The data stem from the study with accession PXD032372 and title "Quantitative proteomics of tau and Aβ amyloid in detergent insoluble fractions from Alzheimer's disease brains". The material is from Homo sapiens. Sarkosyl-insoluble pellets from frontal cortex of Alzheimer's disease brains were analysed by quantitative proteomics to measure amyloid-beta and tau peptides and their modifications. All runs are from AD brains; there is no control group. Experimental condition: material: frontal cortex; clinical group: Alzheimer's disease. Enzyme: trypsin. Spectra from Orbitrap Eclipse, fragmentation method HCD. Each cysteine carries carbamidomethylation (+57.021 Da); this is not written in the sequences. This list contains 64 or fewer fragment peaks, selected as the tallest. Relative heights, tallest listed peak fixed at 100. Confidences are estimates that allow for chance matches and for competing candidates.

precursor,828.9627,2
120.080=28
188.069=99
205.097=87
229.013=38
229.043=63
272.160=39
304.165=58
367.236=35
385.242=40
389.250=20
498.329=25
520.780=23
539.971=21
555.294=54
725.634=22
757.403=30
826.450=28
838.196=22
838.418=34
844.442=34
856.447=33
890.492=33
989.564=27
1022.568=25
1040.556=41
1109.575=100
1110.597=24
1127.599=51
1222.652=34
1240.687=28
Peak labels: 205.10 [y1 +W], 304.17 [y2 +V], 272.16 [b3 +LAS], 385.24 [b4 +L], 498.33 [b5 +I], 757.40 [b8 +DGS], 844.44 [b9 +S], 1040.56 [b11 +PV], 1127.60 [b12 +S], 1240.69 [b13 +I], 367.24 [b4-H2O], 1022.57 [b11-H2O], 1109.58 [b12-H2O], 1222.65 [b13-H2O]
Match: LASLIDGSSPVSILVW - very high, 99%
Calculated mass: 1655.9134 Da
Intensity explained: 52%
Cleavages seen: 10 of 15
Protein's organism: Homo sapiens
Precursor neutral mass: 1655.911 Da
Peptide ends: one end was not made by the enzyme
Order taken from the database: L1-S3, D6-S8, P10-V11